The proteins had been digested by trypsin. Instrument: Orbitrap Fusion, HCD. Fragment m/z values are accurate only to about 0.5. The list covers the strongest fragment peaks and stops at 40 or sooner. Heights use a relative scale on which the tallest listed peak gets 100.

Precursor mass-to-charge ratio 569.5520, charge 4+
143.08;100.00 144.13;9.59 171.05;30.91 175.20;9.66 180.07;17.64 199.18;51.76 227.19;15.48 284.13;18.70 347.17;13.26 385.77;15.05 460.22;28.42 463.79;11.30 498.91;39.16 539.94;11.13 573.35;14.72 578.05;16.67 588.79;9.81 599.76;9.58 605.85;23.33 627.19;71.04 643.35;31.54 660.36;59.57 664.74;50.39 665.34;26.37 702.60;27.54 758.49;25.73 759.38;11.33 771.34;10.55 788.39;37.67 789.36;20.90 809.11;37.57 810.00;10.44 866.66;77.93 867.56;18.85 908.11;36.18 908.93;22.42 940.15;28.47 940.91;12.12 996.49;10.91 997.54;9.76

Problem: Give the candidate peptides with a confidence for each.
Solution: GLLLM[Oxidation]DTTFRDAHQSLLATR
Estimated confidence: 99%

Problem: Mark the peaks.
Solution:
175.20: y1
347.17: y3
460.22: y4
573.35: y5
660.36: y6
788.39: y7
996.49: y9
498.91: y9^2
758.49: y13^2
809.11: y14^2
866.66: y15^2
578.05: y15^3
940.15: y16^2
627.19: y16^3
664.74: y17^3
702.60: y18^3
171.05: b2
284.13: b3
199.18: b4^2
908.11: b16^2
771.34: y7-NH3
143.08: a2
789.36: y7 iso1

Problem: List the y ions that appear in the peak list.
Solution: y1, y3, y4, y5, y6, y7, y9, y13, y14, y15, y16, y17 and y18.